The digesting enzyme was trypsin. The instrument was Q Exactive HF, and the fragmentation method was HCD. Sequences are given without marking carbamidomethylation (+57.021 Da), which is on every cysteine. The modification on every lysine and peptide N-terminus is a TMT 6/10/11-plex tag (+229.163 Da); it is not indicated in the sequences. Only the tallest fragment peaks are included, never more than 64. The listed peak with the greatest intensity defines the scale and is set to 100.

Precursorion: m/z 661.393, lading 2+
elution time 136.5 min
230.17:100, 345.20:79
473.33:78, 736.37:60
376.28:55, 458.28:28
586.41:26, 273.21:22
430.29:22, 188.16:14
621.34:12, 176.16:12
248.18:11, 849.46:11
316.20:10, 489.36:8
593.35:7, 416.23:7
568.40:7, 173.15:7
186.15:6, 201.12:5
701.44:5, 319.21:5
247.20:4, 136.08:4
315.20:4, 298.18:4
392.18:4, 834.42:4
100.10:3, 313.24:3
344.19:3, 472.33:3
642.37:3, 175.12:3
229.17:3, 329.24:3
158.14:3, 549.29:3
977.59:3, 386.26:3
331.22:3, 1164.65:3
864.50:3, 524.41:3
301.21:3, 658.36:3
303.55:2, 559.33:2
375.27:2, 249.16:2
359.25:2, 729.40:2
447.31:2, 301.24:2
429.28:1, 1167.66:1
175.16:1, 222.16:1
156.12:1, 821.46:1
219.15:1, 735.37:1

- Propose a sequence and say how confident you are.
  * DLYDLPK: high, 99%

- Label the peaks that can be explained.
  {"imm(Y)": 136.08, "tag ion": 230.17, "b(1)": 345.20, "y(1)-17": 359.25, "y(1)": 376.28, "LYD internal": 392.18, "a(2)": 430.29, "b(2)": 458.28, "y(2)": 473.33, "y(3)-18": 568.40, "y(3)": 586.41, "a(3)": 593.35, "b(3)": 621.34, "y(4)": 701.44, "b(4)": 736.37, "a(5)": 821.46, "b(5)": 849.46, "y(5)": 864.50, "y(6)": 977.59}

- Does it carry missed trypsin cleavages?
  There are none.

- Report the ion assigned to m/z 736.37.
  mz=736.37; ion=b(4); description=the first 4 residues (DLYD), charge 1+